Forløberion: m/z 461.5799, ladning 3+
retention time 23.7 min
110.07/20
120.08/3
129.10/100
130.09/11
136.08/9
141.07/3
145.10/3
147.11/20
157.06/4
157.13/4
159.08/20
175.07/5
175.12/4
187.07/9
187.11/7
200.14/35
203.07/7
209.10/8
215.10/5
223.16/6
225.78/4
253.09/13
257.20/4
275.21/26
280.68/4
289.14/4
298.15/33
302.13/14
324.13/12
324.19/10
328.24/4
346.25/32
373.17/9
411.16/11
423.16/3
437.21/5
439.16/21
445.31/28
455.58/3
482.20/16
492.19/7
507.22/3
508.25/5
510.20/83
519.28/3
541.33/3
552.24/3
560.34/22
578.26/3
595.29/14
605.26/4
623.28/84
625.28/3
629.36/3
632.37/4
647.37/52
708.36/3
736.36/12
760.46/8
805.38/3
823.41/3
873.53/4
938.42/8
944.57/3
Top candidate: DADHALLSDVAKK
P(correct): 99%
Modified residues: none
Formula: C59H99N17O21
Precursor mass error: -1.6 ppm
Matched intensity: 88%
Neutral mass: 1381.718 Da
Ion assignments:
147.11: y1
275.21: y2
346.25: y3
445.31: y4
223.16: y4(2+)
560.34: y5
280.68: y5(2+)
647.37: y6
324.19: y6(2+)
760.46: y7
944.57: y9
541.33: y10(2+)
187.07: b2
439.16: b4
510.20: b5
623.28: b6
736.36: b7
938.42: b9
129.10: y1-18
130.09: y1-17
257.20: y2-18
328.24: y3-18
629.36: y6-18
492.19: b5-18
605.26: b6-18
805.38: b8-18
159.08: a2
411.16: a4
482.20: a5
595.29: a6
455.58: precursor-18(3+)
175.07: int(SD-28)
187.11: int(DV-28)
200.14: int(AK)
203.07: int(SD)
209.10: int(HA)
215.10: int(DV)
253.09: int(DH)
302.13: int(SDV)
324.13: int(ADH)
373.17: int(SDVA)
437.21: int(DHAL)
110.07: immonium H

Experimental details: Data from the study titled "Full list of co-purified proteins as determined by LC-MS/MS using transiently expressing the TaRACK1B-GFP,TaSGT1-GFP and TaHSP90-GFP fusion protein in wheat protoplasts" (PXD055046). Organism: Triticum aestivum. GFP-tagged wheat proteins TaRACK1B, TaSGT1 and TaHSP90 were transiently expressed in wheat protoplasts and immunoprecipitated to identify their co-purifying interacting proteins by LC-MS/MS. Each run holds the pull-down of one bait protein. Experimental condition: material: protoplasts; genotype: transient expression of TaSGT1-GFP; treatment: bait TaSGT1-GFP; time: 16 h after transfection; extract: immunoprecipitation eluate. Protein digestion was performed with trypsin. For these spectra the fragmentation method was HCD.